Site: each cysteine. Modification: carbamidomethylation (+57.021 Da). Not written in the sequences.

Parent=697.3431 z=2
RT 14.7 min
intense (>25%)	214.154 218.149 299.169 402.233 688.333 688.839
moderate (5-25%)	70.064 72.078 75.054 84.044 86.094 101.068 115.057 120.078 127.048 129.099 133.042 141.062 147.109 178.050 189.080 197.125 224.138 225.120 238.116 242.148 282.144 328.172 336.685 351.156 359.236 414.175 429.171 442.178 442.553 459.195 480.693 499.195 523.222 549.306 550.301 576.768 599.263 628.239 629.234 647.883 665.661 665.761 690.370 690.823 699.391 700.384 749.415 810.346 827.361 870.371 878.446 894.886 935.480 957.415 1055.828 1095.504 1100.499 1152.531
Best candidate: QLGCGESLFPSAK (prob. 99%)
Mods: only the fixed ones | Elemental formula: C60H96N16O20S | Monoisotopic mass: 1392.6708 Da | Mass error: +0.6 ppm | Explained intensity: 65% | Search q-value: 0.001 | Neutral mass: 1392.672 Da
What each peak is: 70.064 imm. P, 84.044 imm. E-H2O, 86.094 imm. L/I, 120.078 imm. F, 133.042 imm. C(cam), 147.109 y1, 214.154 a2, 218.149 y2, 224.138 b2-H2O, 225.120 b2-NH3, 242.148 b2, 282.144 b3-NH3, 299.169 b3, 402.233 y4, 442.178 b4-NH3, 459.195 b4, 499.195 b5-NH3, 549.306 y5, 576.768 y11^2+, 628.239 b6-NH3, 688.333 precursor-H2O^2+, 688.839 precursor-H2O^2+ iso1, 749.415 y7, 827.361 b8-H2O, 878.446 y8, 935.480 y9, 1095.504 y10, 1152.531 y11

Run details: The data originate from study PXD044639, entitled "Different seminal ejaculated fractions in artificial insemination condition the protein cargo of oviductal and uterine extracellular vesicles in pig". Sample source (organism): Sus scrofa domesticus. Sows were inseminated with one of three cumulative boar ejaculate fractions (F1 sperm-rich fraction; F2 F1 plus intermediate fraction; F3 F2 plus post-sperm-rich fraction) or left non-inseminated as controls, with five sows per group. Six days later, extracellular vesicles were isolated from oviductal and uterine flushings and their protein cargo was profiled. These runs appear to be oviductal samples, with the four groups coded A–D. Conditions of this sample: strain: Large White x Landrace crossbred sows; time: day 6 after onset of estrus or insemination; method: Agilent 6550 Q-TOF, reversed-phase C18, positive ESI, auto MS/MS. Enzymatic digestion was performed using trypsin. Method used for fragmentation: CID.